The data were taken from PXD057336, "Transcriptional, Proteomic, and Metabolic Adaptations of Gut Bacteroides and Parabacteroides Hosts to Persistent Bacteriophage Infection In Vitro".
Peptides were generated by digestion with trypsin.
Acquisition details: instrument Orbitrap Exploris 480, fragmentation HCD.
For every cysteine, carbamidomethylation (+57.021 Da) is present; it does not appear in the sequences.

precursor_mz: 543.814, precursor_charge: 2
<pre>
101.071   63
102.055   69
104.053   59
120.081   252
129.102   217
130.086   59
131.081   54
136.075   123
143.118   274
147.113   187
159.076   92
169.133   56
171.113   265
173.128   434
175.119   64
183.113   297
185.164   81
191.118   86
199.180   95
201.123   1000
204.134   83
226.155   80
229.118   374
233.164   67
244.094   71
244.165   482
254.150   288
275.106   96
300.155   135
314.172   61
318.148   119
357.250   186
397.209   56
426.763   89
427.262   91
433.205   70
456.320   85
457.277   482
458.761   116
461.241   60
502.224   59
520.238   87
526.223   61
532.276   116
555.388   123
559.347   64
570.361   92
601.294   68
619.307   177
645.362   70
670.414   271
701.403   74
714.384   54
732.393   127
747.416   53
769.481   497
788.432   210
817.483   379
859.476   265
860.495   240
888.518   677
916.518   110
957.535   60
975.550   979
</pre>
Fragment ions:
147.113,y1
559.347,y5
769.481,y7
916.518,y8
458.761,y8^2+
171.113,b2
318.148,b3
129.102,y1-18
130.086,y1-17
426.763,y8-64^2+
254.150,b3-64
143.118,a2
104.053,M immonium
427.262,y8-64^2+ 13C
Ranking: {"AVM(ox)PLADLLK": "leaning, 65%", "AVM(ox)PLADLIK": "doubtful, 20%"}
Leucine and isoleucine cannot be told apart here.
Precursor neutral mass: 1085.613 Da
Likely also present: DLASMIPGVGK [z=2] - y2 204.134, b2 229.118, b3 300.155, y5 457.277, y6 570.361, y7 701.403, y8 788.432, y9 859.476